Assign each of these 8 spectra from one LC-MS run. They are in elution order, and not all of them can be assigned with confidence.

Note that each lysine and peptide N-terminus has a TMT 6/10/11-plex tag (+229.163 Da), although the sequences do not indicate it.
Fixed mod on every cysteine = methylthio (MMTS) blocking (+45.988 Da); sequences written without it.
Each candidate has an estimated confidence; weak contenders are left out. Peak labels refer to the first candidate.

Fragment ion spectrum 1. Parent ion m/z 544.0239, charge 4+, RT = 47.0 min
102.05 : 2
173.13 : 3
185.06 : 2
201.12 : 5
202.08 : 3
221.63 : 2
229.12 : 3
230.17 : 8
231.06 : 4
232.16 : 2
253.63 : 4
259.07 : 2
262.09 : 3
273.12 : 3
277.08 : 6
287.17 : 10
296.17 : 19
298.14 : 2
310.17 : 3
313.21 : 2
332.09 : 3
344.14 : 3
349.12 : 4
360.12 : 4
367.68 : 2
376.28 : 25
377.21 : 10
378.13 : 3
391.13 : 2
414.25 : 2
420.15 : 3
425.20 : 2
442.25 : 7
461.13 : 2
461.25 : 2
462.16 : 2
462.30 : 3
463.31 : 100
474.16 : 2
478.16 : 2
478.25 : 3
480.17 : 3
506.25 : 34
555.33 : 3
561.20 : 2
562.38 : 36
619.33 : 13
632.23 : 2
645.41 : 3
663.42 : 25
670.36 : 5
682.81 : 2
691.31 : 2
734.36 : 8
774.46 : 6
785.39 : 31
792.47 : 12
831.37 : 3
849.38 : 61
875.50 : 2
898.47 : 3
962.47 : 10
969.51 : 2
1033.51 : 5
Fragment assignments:
m/z 463.31: y(2)
m/z 849.38: b(5)
m/z 562.38: y(3)
m/z 506.25: b(2)
m/z 785.39: b(5)-CH4SO
m/z 663.42: y(4)
m/z 376.28: y(1)
m/z 619.33: b(3)
m/z 792.47: y(5)
m/z 377.21: b(1)
m/z 962.47: b(6)
m/z 230.17: whole tag
m/z 734.36: b(4)
m/z 442.25: b(2)-CH4SO
m/z 277.08: int M[+15.9949]E
m/z 774.46: y(5)-H2O
m/z 201.12: int TV
m/z 670.36: b(4)-CH4SO
m/z 1033.51: b(7)
m/z 231.06: int DD
m/z 349.12: int SNM[+15.9949]
m/z 360.12: int M[+15.9949]ET-H2O
m/z 262.09: int NM[+15.9949]
m/z 898.47: b(6)-CH4SO
m/z 478.25: a(2)
m/z 229.12: int ID
m/z 420.15: int ASNM[+15.9949]
m/z 831.37: b(5)-H2O
m/z 344.14: int IDD
m/z 202.08: int SN
m/z 378.13: int M[+15.9949]ET
m/z 273.12: int ASN
m/z 645.41: y(4)-H2O
m/z 173.13: int TV-CO
m/z 555.33: b(3)-CH4SO
m/z 391.13: int NM[+15.9949]E
m/z 478.16: int SNM[+15.9949]E
m/z 232.16: y(2) 2+
m/z 969.51: b(7)-CH4SO
m/z 259.07: int M[+15.9949]E-H2O
m/z 102.05: imm(E)
m/z 461.25: y(6)-H2O 2+
m/z 875.50: y(6)-CH4SO
Proposed peptides:
#1 M[+15.9949]EIDDLASNM[+15.9949]ETVSK [99%]
Theoretical neutral mass: 2172.0696 Da
Explained intensity: 87%
Organism: Mus musculus
Precursor neutral mass: 2172.066 Da
Residues the ladder does not order: S8-M10

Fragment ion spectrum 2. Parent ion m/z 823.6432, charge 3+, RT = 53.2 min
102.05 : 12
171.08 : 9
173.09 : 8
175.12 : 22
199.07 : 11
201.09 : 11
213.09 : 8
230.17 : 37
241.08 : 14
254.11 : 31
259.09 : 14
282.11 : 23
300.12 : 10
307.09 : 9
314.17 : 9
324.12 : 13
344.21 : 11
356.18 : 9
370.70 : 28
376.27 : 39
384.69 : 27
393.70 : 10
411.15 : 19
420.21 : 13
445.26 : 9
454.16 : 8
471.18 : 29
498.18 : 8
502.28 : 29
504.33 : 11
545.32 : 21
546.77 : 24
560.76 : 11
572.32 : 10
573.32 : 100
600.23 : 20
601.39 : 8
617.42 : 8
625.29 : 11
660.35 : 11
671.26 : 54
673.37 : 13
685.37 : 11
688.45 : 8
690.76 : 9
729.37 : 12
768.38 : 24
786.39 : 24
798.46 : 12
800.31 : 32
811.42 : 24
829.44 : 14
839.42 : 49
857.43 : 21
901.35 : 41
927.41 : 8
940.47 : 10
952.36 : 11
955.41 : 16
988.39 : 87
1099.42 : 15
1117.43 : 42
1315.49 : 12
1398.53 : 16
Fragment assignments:
m/z 573.32: b(4)
m/z 988.39: y(8)
m/z 671.26: y(5)
m/z 1117.43: y(9)
m/z 901.35: y(7)
m/z 230.17: whole tag
m/z 800.31: y(6)
m/z 471.18: y(3)
m/z 502.28: b(3)
m/z 786.39: b(7)-H3PO4
m/z 175.12: y(1)
m/z 857.43: b(8)-H3PO4
m/z 545.32: a(4)
m/z 600.23: y(4)
m/z 955.41: b(8)
m/z 1099.42: y(9)-H2O
m/z 259.09: int EE
m/z 241.08: int EE-H2O
m/z 324.12: y(2)
m/z 102.05: imm(E)
m/z 729.37: b(6)-H3PO4
m/z 1315.49: y(11)-H3PO4
m/z 660.35: b(5)
m/z 201.09: int EA
m/z 344.21: b(1)
m/z 307.09: y(2)-NH3
m/z 445.26: b(2)
m/z 454.16: y(3)-NH3
m/z 173.09: int AT
m/z 927.41: a(8)
Proposed peptides:
#1 NTGASS[+79.9663]GATS[+79.9663]EESTEAEFCR [90%]
#2 NTGASS[+79.9663]GAT[+79.9663]SEESTEAEFCR [5%]
These differ only in where the modification sits.
Theoretical neutral mass: 2467.9113 Da
Explained intensity: 58%
Organism: Mus musculus
Precursor neutral mass: 2467.908 Da
Residues the ladder does not order: S6-A8, T9-E11

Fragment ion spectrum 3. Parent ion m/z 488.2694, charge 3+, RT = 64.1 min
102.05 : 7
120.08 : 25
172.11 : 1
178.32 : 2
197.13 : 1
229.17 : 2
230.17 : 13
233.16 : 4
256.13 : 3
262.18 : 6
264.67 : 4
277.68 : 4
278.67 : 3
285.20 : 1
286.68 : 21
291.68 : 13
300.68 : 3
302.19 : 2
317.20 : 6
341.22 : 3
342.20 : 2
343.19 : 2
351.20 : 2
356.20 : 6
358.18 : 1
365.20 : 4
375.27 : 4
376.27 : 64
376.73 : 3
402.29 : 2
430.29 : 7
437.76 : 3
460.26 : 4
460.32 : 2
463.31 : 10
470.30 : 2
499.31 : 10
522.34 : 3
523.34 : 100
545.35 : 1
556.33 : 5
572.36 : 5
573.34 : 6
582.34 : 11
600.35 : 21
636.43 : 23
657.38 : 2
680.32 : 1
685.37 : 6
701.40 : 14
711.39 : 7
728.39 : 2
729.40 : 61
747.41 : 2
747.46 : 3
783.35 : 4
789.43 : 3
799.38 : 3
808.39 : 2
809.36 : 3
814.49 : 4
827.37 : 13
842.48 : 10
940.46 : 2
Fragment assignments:
m/z 523.34: y(2)
m/z 376.27: y(1)
m/z 729.40: b(5)-H3PO4
m/z 120.08: imm(F)
m/z 636.43: y(3)
m/z 600.35: b(4)-H3PO4
m/z 827.37: b(5)
m/z 230.17: whole tag
m/z 499.31: b(3)-H3PO4
m/z 842.48: b(6)-H3PO4
m/z 430.29: b(2)
m/z 102.05: imm(E)
m/z 317.20: b(1)
m/z 262.18: y(2) 2+
m/z 747.46: y(4)-H2O
m/z 809.36: b(5)-H2O
m/z 799.38: a(5)
m/z 940.46: b(6)
m/z 402.29: a(2)
m/z 680.32: b(4)-H2O
Proposed peptides:
#1 SLS[+79.9663]TELFK [90%]
#2 SLST[+79.9663]ELFK [5%]
#3 SLST[+79.9663]EIFK [5%]
Theoretical neutral mass: 1461.7886 Da
Explained intensity: 67%
Precursor neutral mass: 1461.786 Da
Residues the ladder does not order: S3-E5

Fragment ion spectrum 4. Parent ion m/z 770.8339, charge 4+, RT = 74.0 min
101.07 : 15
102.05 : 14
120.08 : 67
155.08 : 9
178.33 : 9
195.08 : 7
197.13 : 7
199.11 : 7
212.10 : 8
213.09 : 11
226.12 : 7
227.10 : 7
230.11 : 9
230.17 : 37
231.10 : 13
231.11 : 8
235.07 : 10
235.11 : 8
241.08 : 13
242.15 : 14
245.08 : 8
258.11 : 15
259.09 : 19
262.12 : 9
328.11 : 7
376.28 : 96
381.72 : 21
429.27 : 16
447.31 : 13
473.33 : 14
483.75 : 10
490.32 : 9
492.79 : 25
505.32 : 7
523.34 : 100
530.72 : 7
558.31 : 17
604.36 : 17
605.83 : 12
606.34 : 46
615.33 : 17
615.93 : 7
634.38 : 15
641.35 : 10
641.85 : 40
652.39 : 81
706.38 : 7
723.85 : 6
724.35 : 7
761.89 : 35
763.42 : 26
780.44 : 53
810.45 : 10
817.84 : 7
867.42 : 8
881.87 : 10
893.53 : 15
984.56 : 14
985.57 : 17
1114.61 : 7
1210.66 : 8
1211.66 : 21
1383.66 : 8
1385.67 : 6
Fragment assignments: nothing assigned
Proposed peptides: unknown
Precursor neutral mass: 3079.306 Da

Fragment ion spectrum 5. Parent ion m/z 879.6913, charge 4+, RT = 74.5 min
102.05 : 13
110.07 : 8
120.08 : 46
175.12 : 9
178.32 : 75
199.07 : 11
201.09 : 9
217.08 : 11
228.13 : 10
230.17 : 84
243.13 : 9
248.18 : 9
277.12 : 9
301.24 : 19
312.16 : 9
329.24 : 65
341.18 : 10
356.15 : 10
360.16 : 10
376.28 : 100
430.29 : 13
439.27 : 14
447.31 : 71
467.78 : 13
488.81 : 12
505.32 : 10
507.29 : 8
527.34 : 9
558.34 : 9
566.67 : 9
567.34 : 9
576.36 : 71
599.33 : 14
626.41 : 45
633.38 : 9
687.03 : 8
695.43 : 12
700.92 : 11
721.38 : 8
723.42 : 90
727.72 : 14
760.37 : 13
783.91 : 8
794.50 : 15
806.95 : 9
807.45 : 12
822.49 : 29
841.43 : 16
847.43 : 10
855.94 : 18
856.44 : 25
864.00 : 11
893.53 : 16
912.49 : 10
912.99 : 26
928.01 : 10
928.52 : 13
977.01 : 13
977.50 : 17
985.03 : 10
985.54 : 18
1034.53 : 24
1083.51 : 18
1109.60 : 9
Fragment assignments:
m/z 376.28: y(1)
m/z 723.42: y(4)
m/z 230.17: whole tag
m/z 447.31: y(2)
m/z 576.36: y(3)
m/z 329.24: b(1)
m/z 120.08: imm(F)
m/z 626.41: b(4)
m/z 822.49: y(5)
m/z 856.44: b(15)-H3PO4 2+ iso1
m/z 301.24: a(1)
m/z 855.94: b(15)-H3PO4 2+
m/z 977.50: b(17)-H3PO4 2+ iso1
m/z 893.53: y(6)
m/z 102.05: imm(E)
m/z 430.29: y(2)-NH3
m/z 977.01: b(17)-H3PO4 2+
m/z 488.81: b(7) 2+
m/z 217.08: int ES
m/z 199.07: int ES-H2O
m/z 228.13: int NL
m/z 912.49: b(16)-H3PO4 2+
m/z 527.34: b(3)
m/z 277.12: int FE
m/z 243.13: int IE
m/z 201.09: int EA
m/z 558.34: y(3)-H2O
m/z 1109.60: y(8)
m/z 783.91: b(13)-H3PO4 2+
Proposed peptides:
#1 VPTVPPRPGS[+79.9663]S[+79.9663]LSGSIENLESEAVFEAK [35%]
#2 VPTVPPRPGSS[+79.9663]LS[+79.9663]GSIENLESEAVFEAK [30%]
#3 VPTVPPRPGS[+79.9663]SLS[+79.9663]GSIENLESEAVFEAK [25%]
These differ only in where the modification sits.
Organism: Mus musculus
Precursor neutral mass: 3514.736 Da

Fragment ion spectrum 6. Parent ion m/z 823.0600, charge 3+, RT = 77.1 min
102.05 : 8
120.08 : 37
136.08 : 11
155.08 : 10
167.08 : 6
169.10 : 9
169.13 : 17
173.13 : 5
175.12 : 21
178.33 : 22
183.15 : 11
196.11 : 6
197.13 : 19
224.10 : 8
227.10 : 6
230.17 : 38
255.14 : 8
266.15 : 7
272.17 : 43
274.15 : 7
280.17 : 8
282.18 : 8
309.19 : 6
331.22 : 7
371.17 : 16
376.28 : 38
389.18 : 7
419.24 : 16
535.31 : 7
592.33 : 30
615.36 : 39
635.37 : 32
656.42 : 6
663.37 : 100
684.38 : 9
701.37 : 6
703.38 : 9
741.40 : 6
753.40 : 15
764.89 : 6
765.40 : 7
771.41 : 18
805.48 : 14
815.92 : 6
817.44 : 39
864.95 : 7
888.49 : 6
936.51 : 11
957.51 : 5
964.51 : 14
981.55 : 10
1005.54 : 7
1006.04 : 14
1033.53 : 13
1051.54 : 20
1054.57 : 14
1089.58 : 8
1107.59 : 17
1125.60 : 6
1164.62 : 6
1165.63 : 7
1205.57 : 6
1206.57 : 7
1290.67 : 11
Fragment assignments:
m/z 663.37: b(5)
m/z 272.17: y(2)
m/z 615.36: y(5)
m/z 817.44: b(7)
m/z 230.17: whole tag
m/z 120.08: imm(F)
m/z 635.37: a(5)
m/z 592.33: b(4)
m/z 175.12: y(1)
m/z 1051.54: b(9)
m/z 197.13: int PV
m/z 771.41: y(7)-H3PO4
m/z 169.13: int PV-CO
m/z 419.24: y(3)
m/z 964.51: b(8)
m/z 1033.53: b(9)-H2O
m/z 1290.67: b(12)-H3PO4
m/z 936.51: a(8)
m/z 155.08: int PG
m/z 981.55: y(9)-H3PO4
m/z 684.38: y(6)-H3PO4
m/z 169.10: int AP
m/z 255.14: y(2)-NH3
m/z 1165.63: b(10) iso1
m/z 1206.57: y(11)-H3PO4 iso1
m/z 331.22: b(1)
m/z 389.18: int PGFS
m/z 535.31: b(3)
m/z 1205.57: y(11)-H3PO4
m/z 1164.62: b(10)
Proposed peptides:
#1 TFGGAPGFSLGS[+79.9663]PLSS[+79.9663]PVFPR [95%]
Theoretical neutral mass: 2466.1589 Da
Explained intensity: 65%
Organism: Mus musculus
Precursor neutral mass: 2466.158 Da
Residues the ladder does not order: F2-G3, P6-G7, G11-S16, P17-V18

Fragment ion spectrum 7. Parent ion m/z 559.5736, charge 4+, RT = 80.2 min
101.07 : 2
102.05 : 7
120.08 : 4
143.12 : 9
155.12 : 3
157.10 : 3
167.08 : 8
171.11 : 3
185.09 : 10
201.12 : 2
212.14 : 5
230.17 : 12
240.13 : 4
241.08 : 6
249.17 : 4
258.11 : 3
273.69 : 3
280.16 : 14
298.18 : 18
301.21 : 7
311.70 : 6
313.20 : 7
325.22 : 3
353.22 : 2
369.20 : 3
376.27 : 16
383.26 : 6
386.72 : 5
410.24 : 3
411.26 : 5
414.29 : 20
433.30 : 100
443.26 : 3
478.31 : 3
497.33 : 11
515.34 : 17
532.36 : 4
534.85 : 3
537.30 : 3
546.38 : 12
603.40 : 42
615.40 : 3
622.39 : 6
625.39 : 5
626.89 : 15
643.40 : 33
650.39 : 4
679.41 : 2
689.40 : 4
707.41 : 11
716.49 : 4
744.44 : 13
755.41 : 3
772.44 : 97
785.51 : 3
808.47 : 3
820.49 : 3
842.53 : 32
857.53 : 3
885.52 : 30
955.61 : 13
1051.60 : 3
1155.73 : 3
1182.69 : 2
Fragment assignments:
m/z 433.30: y(2)
m/z 772.44: b(5)
m/z 603.40: y(4)
m/z 643.40: b(4)
m/z 842.53: y(7)-H3PO4
m/z 885.52: b(6)
m/z 414.29: b(2)
m/z 298.18: int LPS
m/z 515.34: b(3)
m/z 376.27: y(1)
m/z 626.89: y(11)-H3PO4 2+
m/z 280.16: int LPS-H2O
m/z 955.61: y(8)-H3PO4
m/z 744.44: a(5)
m/z 546.38: y(3)
m/z 230.17: whole tag
m/z 497.33: b(3)-H2O
m/z 185.09: int PS
m/z 143.12: int LG-CO
m/z 167.08: int PS-H2O
m/z 102.05: imm(E)
m/z 301.21: b(1)
m/z 625.39: b(4)-H2O
m/z 411.26: int LPSL
m/z 716.49: y(5)
m/z 785.51: y(6)-H3PO4
m/z 157.10: int PS-CO
m/z 1155.73: y(10)-H3PO4
m/z 273.69: y(3) 2+
m/z 755.41: b(5)-NH3
m/z 615.40: a(4)
m/z 857.53: a(6)
m/z 258.11: int QE
m/z 478.31: y(8)-H3PO4 2+
m/z 171.11: int LG
m/z 1051.60: b(8)-H2O
m/z 534.85: y(9)-H3PO4 2+
m/z 1182.69: b(9)
m/z 101.07: imm(Q)
m/z 201.12: int SL
Proposed peptides:
#1 AITQELPSLLGS[+79.9663]IGLGK [99%]
Theoretical neutral mass: 2234.2693 Da
Explained intensity: 85%
Organism: Mus musculus
Precursor neutral mass: 2234.265 Da
Residues the ladder does not order: P7-L9, L10-S12

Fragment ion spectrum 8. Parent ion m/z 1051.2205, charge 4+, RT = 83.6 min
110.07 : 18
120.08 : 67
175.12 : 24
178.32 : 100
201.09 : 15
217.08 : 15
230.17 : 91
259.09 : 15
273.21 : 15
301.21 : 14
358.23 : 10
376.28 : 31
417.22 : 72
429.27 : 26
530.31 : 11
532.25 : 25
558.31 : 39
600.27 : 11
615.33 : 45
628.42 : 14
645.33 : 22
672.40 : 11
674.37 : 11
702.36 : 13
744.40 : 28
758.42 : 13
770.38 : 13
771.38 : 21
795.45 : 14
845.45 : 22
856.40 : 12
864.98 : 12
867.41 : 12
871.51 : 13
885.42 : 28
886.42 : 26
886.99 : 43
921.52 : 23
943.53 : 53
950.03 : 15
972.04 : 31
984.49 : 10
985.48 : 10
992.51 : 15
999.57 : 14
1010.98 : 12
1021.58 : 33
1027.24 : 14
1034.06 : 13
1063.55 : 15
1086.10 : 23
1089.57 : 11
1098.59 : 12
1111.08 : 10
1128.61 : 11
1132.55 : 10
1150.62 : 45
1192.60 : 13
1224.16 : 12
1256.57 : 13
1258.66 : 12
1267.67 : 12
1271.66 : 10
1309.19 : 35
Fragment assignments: nothing assigned
Proposed peptides: unknown
Precursor neutral mass: 4200.853 Da

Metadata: The sample comes from Mus musculus. Tissue proteins extracted, trypsin digested, TMT 10-plex labeled and pooled; acetyl-lysine immunoaffinity enrichment, then TiO2 phosphopeptide enrichment of flow-through; 2D nanoLC-MS/MS on Dionex UltiMate 3000 with Orbitrap Fusion Lumos, MS2 quantification. Experimental condition: strain: C57BL/6J; material: quadriceps muscle; extract: TiO2 phosphopeptide enrichment (acetyl-lysine flow-through); sex: female; mixed groups: young, aged, aged + Corylin, pooled reference. The digesting enzyme was trypsin. The measurements were made on Orbitrap Fusion Lumos.